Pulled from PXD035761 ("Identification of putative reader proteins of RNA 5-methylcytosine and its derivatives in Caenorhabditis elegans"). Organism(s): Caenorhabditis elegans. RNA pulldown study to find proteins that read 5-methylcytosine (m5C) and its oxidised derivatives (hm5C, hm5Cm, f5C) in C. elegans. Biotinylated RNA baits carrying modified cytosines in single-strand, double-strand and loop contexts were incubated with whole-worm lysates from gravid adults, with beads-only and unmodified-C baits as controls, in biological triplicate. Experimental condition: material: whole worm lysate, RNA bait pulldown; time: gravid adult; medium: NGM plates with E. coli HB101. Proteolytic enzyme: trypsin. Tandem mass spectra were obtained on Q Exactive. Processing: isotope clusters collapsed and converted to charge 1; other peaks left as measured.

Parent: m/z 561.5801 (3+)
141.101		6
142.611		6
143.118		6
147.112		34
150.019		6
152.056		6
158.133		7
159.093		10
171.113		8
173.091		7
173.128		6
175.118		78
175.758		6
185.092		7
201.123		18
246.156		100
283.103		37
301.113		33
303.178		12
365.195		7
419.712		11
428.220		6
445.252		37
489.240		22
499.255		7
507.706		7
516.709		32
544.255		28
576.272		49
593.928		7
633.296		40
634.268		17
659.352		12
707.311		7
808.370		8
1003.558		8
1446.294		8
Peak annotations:
175.12 → y1 +R
303.18 → y2 +Q
489.24 → y4 +GE
576.27 → y5 +S
707.31 → y6 +M
Candidate sequences:
- FC(+57.02)HELSTTMSGEQR [0.90]
Mods: carbamidomethylation on C2; Molecular formula: C68H107N21O25S2; Monoisotopic mass: 1681.7188 Da; Share of listed intensity explained: 24%; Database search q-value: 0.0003; Species: Caenorhabditis elegans